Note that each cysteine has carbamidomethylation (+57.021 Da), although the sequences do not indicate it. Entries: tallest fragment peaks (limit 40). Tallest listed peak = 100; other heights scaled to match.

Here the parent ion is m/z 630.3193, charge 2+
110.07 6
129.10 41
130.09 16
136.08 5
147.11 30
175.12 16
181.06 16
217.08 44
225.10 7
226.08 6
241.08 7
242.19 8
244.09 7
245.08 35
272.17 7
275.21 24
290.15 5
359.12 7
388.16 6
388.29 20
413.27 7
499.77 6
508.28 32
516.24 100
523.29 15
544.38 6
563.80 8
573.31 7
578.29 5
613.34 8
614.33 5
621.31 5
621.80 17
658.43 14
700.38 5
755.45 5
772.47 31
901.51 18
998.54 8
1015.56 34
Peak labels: 147.11 -> y(1) +K, 275.21 -> y(2) +K, 388.29 -> y(3) +L, 544.38 -> y(5) +GV, 658.43 -> y(6) +N, 772.47 -> y(7) +N, 901.51 -> y(8) +E, 1015.56 -> y(9) +N, 508.28 -> y(9)++, 245.08 -> b(2) +DE, 359.12 -> b(3) +N, 129.10 -> y(1)-H2O, 130.09 -> y(1)-NH3, 755.45 -> y(7)-NH3, 499.77 -> y(9)-NH3++, 563.80 -> y(10)-H2O++, 217.08 -> a(2), 621.31 -> p-H2O++, 621.80 -> p-NH3++, 226.08 -> EN-H2O internal, 242.19 -> LK internal, 244.09 -> EN internal
Match: DENENNGVLKK, probability 99%
PTMs: none
Chemical formula: C51H86N16O21
Calculated mass: 1258.6153 Da
Cleavages seen: 8 of 10
Stretches of unproven order: D1-E2, G7-V8

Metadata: The biological source of the sample is Homo sapiens. Dissociation method: HCD.